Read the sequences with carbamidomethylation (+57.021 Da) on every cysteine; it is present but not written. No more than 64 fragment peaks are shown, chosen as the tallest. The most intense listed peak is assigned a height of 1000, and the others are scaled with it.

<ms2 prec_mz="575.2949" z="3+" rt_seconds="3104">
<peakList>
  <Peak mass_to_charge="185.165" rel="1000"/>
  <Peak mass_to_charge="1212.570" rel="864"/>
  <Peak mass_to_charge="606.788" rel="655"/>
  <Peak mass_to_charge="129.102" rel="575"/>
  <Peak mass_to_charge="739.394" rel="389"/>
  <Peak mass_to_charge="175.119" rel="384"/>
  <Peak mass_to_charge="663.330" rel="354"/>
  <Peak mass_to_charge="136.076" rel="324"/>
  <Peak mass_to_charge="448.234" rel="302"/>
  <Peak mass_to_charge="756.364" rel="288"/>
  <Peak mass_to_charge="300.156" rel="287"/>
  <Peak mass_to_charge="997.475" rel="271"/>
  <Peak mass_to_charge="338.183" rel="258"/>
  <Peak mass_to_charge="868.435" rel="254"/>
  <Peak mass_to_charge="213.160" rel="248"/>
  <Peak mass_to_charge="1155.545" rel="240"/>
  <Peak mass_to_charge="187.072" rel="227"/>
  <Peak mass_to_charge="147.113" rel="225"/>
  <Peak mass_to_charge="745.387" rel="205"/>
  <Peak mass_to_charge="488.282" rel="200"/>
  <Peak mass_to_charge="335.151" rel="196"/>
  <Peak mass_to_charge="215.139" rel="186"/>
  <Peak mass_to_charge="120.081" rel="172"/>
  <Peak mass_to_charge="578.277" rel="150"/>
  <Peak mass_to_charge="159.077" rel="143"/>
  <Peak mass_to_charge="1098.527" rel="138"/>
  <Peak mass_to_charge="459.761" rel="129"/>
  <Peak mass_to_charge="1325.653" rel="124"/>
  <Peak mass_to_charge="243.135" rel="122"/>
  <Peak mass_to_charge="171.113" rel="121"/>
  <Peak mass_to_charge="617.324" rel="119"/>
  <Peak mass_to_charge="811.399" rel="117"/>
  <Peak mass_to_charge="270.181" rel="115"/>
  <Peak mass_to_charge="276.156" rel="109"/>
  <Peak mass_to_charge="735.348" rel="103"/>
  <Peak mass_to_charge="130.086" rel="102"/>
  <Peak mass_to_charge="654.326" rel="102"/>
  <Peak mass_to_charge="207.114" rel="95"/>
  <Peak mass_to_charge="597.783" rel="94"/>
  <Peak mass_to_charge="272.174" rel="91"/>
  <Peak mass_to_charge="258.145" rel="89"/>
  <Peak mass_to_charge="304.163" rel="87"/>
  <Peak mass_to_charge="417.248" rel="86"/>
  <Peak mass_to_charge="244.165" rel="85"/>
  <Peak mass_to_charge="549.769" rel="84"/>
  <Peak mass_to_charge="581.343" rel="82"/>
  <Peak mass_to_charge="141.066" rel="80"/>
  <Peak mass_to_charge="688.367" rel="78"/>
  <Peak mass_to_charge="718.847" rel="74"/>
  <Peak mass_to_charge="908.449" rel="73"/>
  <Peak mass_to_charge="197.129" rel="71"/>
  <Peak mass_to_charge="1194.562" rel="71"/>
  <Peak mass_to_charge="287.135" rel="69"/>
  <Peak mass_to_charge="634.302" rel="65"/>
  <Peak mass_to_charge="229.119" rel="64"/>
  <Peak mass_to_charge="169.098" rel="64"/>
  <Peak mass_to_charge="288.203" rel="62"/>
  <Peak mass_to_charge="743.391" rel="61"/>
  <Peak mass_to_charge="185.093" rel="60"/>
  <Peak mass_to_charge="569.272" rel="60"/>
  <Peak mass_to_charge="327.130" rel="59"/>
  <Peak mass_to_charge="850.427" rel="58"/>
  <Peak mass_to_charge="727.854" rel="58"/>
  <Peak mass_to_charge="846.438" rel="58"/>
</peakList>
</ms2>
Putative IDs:
1. VLGEIGGTEEYKICR, probability 99%
Formula: C74H122N20O25S
Matched intensity: 68%
Protein's organism: Homo sapiens
Peak assignments: Y immonium (136.076), internal-GT-H2O (141.066), internal-GT (159.077), internal-LG (171.113), y(1) (175.119), a(2) (185.165), internal-GE (187.072), b(2) (213.160), internal-EI-CO (215.139), internal-EI (243.135), b(3) (270.181), internal-LGE (300.156), y(2) (335.151), y(3) (448.234), y(8)++ (549.769), y(9)-H2O++ (569.272), y(9)++ (578.277), y(10)-H2O++ (597.783), y(10)++ (606.788), y(11)-H2O++ (654.326), y(11)++ (663.330), y(12)-H2O++ (718.847), y(12)++ (727.854), y(5) (739.394), y(13)++ (756.364), y(6)-H2O (850.427), y(6) (868.435), y(7) (997.475), y(8) (1098.527), y(9) (1155.545), y(10)-H2O (1194.562), y(10) (1212.570), y(11) (1325.653)

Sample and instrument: Species: Homo sapiens. Experimental condition: clinical group: histologically normal; time: fetal; material: liver; extract: basic reversed-phase peptide fractionation; method: basic reversed-phase fractionation, LTQ Orbitrap Elite; fraction: 08. The method of fragmentation was HCD.